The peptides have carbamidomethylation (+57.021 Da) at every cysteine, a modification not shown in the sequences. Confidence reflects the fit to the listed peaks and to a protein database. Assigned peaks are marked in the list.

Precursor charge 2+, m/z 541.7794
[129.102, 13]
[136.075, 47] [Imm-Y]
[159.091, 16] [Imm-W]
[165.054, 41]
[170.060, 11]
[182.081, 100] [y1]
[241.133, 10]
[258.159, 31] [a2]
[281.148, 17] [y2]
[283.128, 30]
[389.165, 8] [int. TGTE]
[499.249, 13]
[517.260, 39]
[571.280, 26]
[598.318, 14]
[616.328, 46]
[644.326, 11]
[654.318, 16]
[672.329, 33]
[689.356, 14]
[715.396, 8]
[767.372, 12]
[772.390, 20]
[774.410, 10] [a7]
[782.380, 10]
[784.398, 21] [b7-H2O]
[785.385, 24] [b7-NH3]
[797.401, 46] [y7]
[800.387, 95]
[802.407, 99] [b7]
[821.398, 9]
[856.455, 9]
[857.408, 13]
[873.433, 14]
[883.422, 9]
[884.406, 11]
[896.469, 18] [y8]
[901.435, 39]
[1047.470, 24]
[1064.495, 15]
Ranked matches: {"WVKTGTEVY": "firm, 99%"}
PTMs: none
Chemical formula: C51H75N11O15
Error: -0.2 ppm
Intensity explained: 42%
Bond coverage: 4 of 8
Protein: Platelet glycoprotein 4 (CD36, P16671)
Order taken from the database: K3-E7

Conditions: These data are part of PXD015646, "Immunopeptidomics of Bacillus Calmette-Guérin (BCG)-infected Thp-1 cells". Experimental condition: organism: Homo sapiens infected with Mycobacterium bovis BCG; strain: THP-1; material: macrophage-like cells (PMA-differentiated); treatment: infection with BCG-GFP; extract: HLA class I-bound peptides (W6/32 immunoprecipitation); fraction: pooled odd HPLC fractions. The samples were not digested with a protease. The measurements were made on Orbitrap Fusion Lumos.